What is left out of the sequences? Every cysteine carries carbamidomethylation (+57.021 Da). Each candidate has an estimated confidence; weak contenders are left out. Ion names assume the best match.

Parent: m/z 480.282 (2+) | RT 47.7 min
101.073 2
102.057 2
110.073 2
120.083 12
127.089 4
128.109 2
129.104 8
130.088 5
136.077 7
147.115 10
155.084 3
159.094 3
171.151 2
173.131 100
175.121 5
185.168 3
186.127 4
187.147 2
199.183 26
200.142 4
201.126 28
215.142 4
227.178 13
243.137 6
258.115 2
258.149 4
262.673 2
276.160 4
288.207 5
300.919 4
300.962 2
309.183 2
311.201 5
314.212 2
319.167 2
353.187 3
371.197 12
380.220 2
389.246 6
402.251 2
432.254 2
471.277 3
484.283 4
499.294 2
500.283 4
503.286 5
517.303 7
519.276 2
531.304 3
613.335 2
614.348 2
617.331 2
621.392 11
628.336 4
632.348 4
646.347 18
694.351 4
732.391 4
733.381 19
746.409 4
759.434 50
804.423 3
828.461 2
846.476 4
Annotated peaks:
147.12 → y1 +K
276.16 → y2 +E
389.25 → y3 +L
517.30 → y4 +Q
646.35 → y5 +E
759.43 → y6 +L
380.22 → y6++
201.13 → b2 +SL
314.21 → b3 +L
129.10 → y1-H2O
130.09 → y1-NH3
258.15 → y2-H2O
499.29 → y4-H2O
500.28 → y4-NH3
628.34 → y5-H2O
173.13 → a2
471.28 → p-H2O++
199.18 → int LL-CO
215.14 → int LE-CO
227.18 → int LL
243.14 → int LE
353.19 → int LEQ-H2O
371.20 → int LEQ
484.28 → int LLEQ
101.07 → imm. Q
102.06 → imm. E
Top candidate: SLLEQLEK
Est. probability: 99%
Formula: C42H74N10O15
Monoisotopic mass: 958.5335 Da
Intensity explained: 69%
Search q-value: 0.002
Order not fixed by the main ion series: S1-L2

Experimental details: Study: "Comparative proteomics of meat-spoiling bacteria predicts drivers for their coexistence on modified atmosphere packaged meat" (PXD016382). Sample conditions: material: bacterial cells; medium: meat simulation medium; time: exponential growth phase. Proteins were digested with trypsin. These are HCD spectra acquired on Q Exactive HF-X.